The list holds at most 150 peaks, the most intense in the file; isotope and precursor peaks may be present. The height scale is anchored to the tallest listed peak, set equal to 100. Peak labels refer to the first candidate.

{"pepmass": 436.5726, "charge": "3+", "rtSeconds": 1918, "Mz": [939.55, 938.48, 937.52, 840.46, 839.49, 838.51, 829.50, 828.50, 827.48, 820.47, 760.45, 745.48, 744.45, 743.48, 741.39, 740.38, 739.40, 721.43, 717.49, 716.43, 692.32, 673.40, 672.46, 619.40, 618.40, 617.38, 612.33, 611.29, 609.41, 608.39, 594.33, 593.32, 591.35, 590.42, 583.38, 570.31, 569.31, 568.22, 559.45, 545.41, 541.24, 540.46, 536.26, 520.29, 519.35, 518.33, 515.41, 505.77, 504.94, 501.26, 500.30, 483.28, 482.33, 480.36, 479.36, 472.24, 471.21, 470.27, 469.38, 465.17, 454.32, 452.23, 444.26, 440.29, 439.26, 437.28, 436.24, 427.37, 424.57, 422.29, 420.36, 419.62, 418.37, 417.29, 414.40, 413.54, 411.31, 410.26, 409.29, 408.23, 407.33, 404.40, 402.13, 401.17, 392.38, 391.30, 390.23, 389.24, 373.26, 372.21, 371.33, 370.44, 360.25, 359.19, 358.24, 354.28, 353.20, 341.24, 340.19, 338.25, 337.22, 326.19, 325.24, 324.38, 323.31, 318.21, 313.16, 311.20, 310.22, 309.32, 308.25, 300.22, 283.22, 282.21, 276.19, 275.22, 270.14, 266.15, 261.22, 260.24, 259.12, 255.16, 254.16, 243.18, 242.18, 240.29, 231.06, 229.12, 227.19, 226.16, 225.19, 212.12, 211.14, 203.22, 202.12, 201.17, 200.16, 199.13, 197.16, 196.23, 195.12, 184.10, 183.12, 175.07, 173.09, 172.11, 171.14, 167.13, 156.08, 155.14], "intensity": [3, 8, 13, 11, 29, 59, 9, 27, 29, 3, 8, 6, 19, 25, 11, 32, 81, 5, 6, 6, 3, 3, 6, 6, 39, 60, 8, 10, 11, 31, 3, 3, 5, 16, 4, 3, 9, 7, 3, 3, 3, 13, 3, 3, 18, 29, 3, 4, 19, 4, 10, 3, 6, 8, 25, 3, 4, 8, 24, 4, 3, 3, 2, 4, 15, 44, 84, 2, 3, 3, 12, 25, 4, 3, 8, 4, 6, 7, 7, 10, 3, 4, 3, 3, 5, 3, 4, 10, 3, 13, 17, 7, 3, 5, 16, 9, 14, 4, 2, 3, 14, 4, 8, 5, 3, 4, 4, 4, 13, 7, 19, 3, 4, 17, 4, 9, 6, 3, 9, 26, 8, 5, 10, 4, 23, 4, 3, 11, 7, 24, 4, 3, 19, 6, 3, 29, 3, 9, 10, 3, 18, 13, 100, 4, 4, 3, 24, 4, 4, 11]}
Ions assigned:
739.40  y6
838.51  y7
740.38  y6 isotope
608.39  y5
839.49  y7 isotope
201.17  a2
479.36  y4
469.38  y8 2+
504.94  y9 2+
211.14  b2-H2O
282.21  b3-H2O
371.33  b4
353.20  b4-H2O
937.52  y8
540.46  y10 2+
229.12  b2
609.41  y5 isotope
569.31  b6
275.22  y2
480.36  y4 isotope
938.48  y8 isotope
422.29  y3
300.22  b3
570.31  b6 isotope
Likeliest peptide: EVAAVVMEGFKK - secure
PTMs: none
Elemental formula: C59H98N14O17S
Monoisotopic mass: 1306.6955 Da
Error: +0.4 ppm
Backbone bonds with an ion: 9 of 11

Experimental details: Sample conditions: organism: enrichment culture (Acetobacterium wieringae and Comamonas sp.); material: cells; medium: H2/bicarbonate minimal medium; treatment: no isoprene; time: 10 days. Proteolysis was carried out with trypsin. Measured on Orbitrap Fusion Lumos (HCD). Fragments were measured at unit resolution, so match them within 0.5 m/z.